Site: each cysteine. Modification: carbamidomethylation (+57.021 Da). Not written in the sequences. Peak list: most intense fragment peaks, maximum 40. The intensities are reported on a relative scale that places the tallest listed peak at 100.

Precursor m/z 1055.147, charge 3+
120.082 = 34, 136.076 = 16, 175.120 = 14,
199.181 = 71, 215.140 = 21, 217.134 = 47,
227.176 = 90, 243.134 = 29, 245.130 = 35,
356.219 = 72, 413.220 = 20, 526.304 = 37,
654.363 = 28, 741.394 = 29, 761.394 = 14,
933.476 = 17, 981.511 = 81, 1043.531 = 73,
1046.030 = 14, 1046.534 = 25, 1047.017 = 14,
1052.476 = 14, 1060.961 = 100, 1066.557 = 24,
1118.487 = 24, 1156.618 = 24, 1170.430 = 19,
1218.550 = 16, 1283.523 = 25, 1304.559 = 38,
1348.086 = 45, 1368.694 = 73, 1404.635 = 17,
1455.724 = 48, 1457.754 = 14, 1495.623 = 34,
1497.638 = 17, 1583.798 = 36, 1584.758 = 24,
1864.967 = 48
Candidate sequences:
* ILELSGDTVDPLFMHPDLPCGTHTGSCGH	90%
PTMs: only the fixed ones; Molecular formula: C135H207N37O45S3; Calculated mass: 3162.4209 Da; Matched intensity: 53%; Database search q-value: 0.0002; Protein: E3 ubiquitin-protein ligase (UBR1, A0A8V0ZM17); Location: 1143-1171; Protein's organism: Gallus gallus; Precursor neutral mass: 3162.419 Da
Annotation: 120.08 is Imm-F, 199.18 is a2, 215.14 is int(LE-CO), 227.18 is b2, 243.13 is int(LE), 356.22 is b3, 1043.53 is b10, 1046.03 is b19^2, 1046.53 is b19^2 13C, 1060.96 is y19^2, 1118.49 is y20^2, 1170.43 is y11, 1218.55 is y22^2, 1283.52 is y12, 1304.56 is y24^2, 1348.09 is y25^2, 1404.64 is y26^2, 1495.62 is y14

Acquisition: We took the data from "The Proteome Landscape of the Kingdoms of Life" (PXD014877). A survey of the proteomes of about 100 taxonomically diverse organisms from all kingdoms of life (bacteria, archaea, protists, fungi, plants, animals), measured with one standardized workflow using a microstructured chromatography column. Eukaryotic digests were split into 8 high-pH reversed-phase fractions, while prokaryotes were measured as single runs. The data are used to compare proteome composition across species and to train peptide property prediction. Conditions of this sample: organism: Gallus gallus; fraction: high-pH fraction 7. The peptides come from proteins digested with trypsin. Measured on Q Exactive (HCD).